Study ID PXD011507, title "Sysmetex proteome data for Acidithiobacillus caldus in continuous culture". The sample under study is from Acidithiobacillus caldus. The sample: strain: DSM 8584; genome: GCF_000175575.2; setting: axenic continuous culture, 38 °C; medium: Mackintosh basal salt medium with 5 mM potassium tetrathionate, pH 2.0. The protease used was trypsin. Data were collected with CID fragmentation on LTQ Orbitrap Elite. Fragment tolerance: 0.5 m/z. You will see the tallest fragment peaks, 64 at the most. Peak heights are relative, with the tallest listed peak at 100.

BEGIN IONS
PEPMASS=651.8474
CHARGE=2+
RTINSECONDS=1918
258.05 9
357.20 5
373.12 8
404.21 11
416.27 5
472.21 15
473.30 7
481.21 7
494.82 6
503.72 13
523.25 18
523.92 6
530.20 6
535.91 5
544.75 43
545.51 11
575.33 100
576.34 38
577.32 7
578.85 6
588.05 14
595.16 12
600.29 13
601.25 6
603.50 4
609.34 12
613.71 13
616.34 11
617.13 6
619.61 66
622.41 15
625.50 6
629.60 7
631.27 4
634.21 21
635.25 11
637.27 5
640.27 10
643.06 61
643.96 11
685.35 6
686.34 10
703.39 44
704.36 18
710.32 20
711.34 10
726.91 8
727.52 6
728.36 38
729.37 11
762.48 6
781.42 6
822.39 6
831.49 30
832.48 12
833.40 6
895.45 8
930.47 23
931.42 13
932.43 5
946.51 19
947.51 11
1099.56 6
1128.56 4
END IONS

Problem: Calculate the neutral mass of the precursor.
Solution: A neutral mass of 1301.680 Da follows from (m/z − 1.00728) × 2.

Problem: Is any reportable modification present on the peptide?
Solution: The answer is no.

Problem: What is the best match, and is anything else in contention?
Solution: AGEVDKQPGFVR
P(correct): 0.99

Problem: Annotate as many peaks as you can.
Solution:
- 575.33: y5
- 643.06: precursor-18(2+)
- 703.39: y6
- 728.36: b7
- 576.34: y5 13C
- 831.49: y7
- 710.32: b7-18
- 946.51: y8
- 523.25: y9(2+)
- 704.36: y6 13C
- 472.21: b5
- 588.05: y10(2+)
- 600.29: b6
- 832.48: y7 13C
- 404.21: y3-17
- 729.37: b7 13C
- 947.51: y8 13C
- 616.34: y11(2+)
- 686.34: y6-17
- 258.05: b3
- 473.30: b5 13C
- 578.85: y10-18(2+)
- 685.35: y6-18
- 601.25: b6 13C
- 357.20: b4
- 416.27: y7(2+)
- 1128.56: b11